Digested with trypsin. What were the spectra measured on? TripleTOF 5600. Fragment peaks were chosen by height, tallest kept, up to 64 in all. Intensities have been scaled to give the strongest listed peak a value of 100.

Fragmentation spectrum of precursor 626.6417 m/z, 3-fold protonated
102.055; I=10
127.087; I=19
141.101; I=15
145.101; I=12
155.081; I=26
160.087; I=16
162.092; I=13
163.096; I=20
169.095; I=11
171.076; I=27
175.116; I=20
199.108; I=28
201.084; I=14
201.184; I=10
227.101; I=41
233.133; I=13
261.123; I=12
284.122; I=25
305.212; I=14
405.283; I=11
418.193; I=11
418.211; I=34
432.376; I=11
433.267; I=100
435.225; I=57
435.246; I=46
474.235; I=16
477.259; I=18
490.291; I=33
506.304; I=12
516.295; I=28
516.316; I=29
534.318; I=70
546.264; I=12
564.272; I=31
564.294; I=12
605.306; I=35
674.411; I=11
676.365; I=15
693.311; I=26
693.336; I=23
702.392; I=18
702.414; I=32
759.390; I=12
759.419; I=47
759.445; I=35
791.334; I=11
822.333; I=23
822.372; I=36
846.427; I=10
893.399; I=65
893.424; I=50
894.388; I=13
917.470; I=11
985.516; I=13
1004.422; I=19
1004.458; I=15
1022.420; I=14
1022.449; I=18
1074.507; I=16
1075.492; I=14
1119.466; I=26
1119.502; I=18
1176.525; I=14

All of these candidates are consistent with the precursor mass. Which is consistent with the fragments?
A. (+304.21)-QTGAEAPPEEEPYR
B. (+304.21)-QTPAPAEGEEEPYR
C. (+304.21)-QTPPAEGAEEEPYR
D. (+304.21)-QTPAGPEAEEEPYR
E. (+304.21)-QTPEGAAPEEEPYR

D fits best. Counting the matched b and y ions gives 6 for A, 8 for B, 8 for C, 13 for D and 6 for E.

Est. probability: 0.99
Peak annotations: 433.267 = b1, 534.318 = b2, 893.399 = y7, 759.419 = b5, 822.372 = y6, 418.211 = y3-NH3, 702.414 = b4, 564.272 = y4, 516.316 = b2-H2O, 693.311 = y5, 284.122 = internal GPE, 175.116 = y1, 1004.422 = y8-H2O, 1119.502 = y9, 1022.449 = y8, 305.212 = whole tag, 1176.525 = y10, 985.516 = b7, 546.264 = y4-H2O, 405.283 = a1, 674.411 = a4, 102.055 = E immonium